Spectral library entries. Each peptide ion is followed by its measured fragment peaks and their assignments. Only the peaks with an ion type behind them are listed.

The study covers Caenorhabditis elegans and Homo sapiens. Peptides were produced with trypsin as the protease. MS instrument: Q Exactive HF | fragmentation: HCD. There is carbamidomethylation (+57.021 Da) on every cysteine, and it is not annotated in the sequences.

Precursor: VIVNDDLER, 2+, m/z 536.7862
84.045, int 16.9 [imm. E-H2O]
86.097, int 100.0 [imm. L/I]
87.056, int 8.2 [imm. N]
88.040, int 16.5 [imm. D]
102.055, int 17.3 [imm. E]
158.092, int 6.1 [y1-NH3]
175.119, int 30.9 [y1]
185.165, int 71.1 [a2]
213.160, int 28.6 [b2]
417.245, int 9.8 [y3]
532.274, int 10.2 [y4]
647.300, int 5.9 [y5]
761.344, int 21.0 [y6]
860.412, int 36.5 [y7]
Reliability: 99%

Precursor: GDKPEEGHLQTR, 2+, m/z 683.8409
101.071, int 2.8 [imm. Q]
102.055, int 4.2 [imm. E]
110.072, int 6.9 [imm. H]
158.093, int 3.4 [y1-NH3]
175.119, int 20.0 [y1]
199.108, int 5.4 [PE-CO internal]
209.093, int 3.4 [PE-H2O internal]
226.155, int 2.4 [KP internal]
227.102, int 8.4 [PE internal]
244.130, int 9.1 [DK internal]
251.150, int 2.4 [HL internal]
276.167, int 7.2 [y2]
283.140, int 16.2 [b3-H2O]
301.153, int 2.7 [b3]
356.146, int 5.0 [PEE internal]
404.225, int 8.4 [y3]
420.719, int 3.7 [y7 2+]
476.241, int 3.8 [y8-H2O 2+]
517.311, int 9.4 [y4]
524.766, int 5.5 [y9-H2O 2+]
533.768, int 64.4 [y9 2+]
588.811, int 4.5 [y10-H2O 2+]
589.302, int 4.2 [y10-NH3 2+]
597.816, int 25.0 [y10 2+]
654.369, int 6.8 [y5]
674.835, int 5.0 [parent-H2O 2+]
675.325, int 4.4 [parent-NH3 2+]
711.391, int 25.9 [y6]
822.416, int 2.4 [y7-H2O]
840.434, int 18.7 [y7]
951.467, int 2.4 [y8-H2O]
969.481, int 14.1 [y8]
1048.519, int 3.5 [y9-H2O]
1066.529, int 100.0 [y9]
Reliability: 99%